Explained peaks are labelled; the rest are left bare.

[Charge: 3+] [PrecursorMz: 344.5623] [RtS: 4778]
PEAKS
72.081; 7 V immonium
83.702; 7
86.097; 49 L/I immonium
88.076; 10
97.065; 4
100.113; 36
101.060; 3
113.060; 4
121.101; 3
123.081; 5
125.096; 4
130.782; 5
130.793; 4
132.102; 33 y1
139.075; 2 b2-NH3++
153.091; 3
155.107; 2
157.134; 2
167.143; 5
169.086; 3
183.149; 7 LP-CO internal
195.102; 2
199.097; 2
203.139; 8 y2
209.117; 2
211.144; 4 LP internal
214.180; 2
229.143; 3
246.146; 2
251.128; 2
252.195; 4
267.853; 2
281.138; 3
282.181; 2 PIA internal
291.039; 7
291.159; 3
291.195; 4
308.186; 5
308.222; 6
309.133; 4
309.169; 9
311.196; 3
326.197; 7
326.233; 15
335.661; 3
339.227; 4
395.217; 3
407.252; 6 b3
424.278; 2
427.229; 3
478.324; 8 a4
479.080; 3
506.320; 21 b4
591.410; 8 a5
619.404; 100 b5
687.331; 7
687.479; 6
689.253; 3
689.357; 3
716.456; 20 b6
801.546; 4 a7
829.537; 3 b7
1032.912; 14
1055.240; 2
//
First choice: RHLVLPIAL
Conf.: 0.99
Other possibilities: none found
Elemental formula: C49H86N14O10 | Calculated mass: 1030.6651 Da | Error: -0.1 ppm | Intensity explained: 54% | Bond coverage: 6 of 8 | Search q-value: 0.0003 | Protein match: Integrator complex subunit 14 (INTS14, Q96SY0) | Location: 270-278 | Taxon: Homo sapiens

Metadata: Taxonomy: Homo sapiens. The sample: material: lung tumor tissue; clinical group: non-small cell lung carcinoma; extract: MHC class I immunoprecipitation (W6/32), eluted peptides. A protease was not used on the sample before the peptides were measured. Instrument | orbitrap.